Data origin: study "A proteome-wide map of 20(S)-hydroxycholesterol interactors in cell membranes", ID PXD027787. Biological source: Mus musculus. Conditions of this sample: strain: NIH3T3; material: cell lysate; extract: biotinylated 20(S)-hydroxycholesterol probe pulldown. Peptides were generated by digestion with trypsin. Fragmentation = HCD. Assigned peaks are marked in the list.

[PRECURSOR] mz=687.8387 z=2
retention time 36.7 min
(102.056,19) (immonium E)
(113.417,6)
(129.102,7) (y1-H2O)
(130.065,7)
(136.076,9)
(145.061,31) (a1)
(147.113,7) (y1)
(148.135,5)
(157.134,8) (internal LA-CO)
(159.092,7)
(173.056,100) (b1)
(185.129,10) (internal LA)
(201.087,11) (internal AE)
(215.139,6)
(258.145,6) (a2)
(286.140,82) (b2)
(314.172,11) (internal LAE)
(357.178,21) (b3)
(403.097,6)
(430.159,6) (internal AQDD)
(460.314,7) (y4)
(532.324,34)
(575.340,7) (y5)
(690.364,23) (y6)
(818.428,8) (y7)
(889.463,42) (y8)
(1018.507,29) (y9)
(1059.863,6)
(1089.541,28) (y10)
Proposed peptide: [Carbamyl]-ELAEAQDDSILK (confidence 90%)
Mods: carbamylation on the N-terminus | Molecular formula: C57H95N15O24 | Monoisotopic mass: 1373.6674 Da | Bonds covered: 9 of 11 | Protein's organism: Mus musculus | Measured neutral mass: 1373.663 Da | Order not fixed by the main ion series: S9-L11